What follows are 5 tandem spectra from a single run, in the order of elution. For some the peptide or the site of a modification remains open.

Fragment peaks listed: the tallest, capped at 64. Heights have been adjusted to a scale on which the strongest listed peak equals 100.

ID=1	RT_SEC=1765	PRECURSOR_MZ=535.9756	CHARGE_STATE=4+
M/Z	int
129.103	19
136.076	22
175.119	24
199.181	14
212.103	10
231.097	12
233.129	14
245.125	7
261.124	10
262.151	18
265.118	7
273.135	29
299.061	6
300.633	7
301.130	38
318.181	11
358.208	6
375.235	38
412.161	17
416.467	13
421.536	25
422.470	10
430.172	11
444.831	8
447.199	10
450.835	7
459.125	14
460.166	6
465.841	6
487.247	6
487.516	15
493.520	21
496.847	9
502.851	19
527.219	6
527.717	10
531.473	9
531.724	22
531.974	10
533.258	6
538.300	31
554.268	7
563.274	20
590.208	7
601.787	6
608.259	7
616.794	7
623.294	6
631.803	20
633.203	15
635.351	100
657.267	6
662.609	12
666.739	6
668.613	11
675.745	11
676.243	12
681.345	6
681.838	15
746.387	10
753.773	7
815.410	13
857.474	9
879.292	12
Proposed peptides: unassigned

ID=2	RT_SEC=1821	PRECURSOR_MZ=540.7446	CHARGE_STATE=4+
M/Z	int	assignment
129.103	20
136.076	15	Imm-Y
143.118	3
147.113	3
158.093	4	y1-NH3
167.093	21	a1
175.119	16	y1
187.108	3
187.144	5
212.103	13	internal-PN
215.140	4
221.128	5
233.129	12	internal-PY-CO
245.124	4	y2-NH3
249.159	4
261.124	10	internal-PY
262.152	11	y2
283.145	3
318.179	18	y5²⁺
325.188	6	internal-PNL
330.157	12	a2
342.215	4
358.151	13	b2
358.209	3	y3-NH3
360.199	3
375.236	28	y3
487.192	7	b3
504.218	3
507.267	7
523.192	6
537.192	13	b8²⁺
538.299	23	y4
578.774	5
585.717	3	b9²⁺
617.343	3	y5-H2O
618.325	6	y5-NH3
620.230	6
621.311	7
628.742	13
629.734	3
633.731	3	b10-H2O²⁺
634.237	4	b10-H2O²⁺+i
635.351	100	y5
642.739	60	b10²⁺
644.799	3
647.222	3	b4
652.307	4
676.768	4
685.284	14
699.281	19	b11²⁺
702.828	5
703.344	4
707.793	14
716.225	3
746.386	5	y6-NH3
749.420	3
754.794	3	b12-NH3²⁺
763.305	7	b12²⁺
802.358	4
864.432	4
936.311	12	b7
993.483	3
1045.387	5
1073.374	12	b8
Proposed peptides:
1) [+57.0215]-HYEC[+57.0215]SSDHPNLQPYLSR | 0.55
2) H[+57.0215]YEC[+57.0215]SSDHPNLQPYLSR | 0.15

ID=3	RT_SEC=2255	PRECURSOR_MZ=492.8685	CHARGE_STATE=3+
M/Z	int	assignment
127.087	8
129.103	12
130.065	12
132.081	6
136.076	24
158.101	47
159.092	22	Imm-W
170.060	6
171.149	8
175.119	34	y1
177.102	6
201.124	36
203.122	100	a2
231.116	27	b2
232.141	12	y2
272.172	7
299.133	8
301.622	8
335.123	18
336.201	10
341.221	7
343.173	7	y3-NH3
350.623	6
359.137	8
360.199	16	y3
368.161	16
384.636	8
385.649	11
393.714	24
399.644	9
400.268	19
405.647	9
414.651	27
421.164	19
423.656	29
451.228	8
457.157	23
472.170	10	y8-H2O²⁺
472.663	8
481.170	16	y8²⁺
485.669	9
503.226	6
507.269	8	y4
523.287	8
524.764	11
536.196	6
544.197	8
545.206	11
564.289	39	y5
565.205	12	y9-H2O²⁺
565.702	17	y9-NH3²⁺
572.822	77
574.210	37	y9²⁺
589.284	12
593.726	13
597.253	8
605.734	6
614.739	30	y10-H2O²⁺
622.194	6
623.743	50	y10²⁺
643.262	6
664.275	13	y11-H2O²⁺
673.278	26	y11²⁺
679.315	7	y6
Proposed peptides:
1) MVVWDEDGFQGR with a calcium ion in place of two protons (+37.947 Da) (unlocalised) | 0.90

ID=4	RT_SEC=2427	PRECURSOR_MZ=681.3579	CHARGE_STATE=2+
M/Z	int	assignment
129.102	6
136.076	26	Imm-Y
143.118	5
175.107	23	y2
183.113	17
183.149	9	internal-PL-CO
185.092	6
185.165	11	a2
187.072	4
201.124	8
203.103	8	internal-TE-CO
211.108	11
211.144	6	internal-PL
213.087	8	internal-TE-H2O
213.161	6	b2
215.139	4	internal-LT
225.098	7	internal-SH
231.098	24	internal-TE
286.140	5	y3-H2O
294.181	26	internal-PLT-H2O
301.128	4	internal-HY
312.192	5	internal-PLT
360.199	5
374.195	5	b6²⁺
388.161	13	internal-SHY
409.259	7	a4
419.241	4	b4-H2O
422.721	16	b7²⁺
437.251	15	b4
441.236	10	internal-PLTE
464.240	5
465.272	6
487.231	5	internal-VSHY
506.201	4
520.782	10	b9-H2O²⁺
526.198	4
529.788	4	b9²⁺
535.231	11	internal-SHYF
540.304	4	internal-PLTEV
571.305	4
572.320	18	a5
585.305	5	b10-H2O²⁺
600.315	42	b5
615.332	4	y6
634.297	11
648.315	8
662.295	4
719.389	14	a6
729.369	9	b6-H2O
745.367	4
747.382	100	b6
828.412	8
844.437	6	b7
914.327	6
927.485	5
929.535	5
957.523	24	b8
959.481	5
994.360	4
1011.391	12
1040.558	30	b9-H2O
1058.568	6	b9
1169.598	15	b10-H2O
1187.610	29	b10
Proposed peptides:
1) IVSHYFPLTEVG | 0.99
PTMs: none; Formula: C65H96N14O18; Theoretical neutral mass: 1360.7027 Da; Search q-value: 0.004; Specificity: one end was not made by the enzyme

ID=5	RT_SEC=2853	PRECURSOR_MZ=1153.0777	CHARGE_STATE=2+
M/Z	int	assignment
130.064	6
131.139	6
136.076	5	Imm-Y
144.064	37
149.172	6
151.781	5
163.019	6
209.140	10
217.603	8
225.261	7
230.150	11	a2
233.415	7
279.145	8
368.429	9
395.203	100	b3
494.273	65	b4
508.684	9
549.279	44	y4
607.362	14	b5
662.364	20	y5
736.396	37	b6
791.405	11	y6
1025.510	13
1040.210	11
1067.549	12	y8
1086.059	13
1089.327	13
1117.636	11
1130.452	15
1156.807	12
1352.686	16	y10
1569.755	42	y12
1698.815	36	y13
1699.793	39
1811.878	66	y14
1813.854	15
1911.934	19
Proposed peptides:
1) [+57.0215]-SLHVLEGC[+57.0215]WVLYELPNYR | 0.70
2) SLH[+57.0215]VLEGC[+57.0215]WVLYELPNYR | 0.05

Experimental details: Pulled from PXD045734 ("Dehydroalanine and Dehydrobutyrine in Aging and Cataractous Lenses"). Species sampled: Homo sapiens. Lens regions homogenized and split into water-soluble, urea-soluble and urea-insoluble fractions; reduced, alkylated, trypsin-digested, STAGE-tip cleaned; nanoLC C18 90-min gradient, Q Exactive Plus, data-dependent HCD MS/MS. Experimental condition: material: lens fiber cells; extract: urea-insoluble fraction. Proteins were subjected to digestion with trypsin. Frag. method: HCD.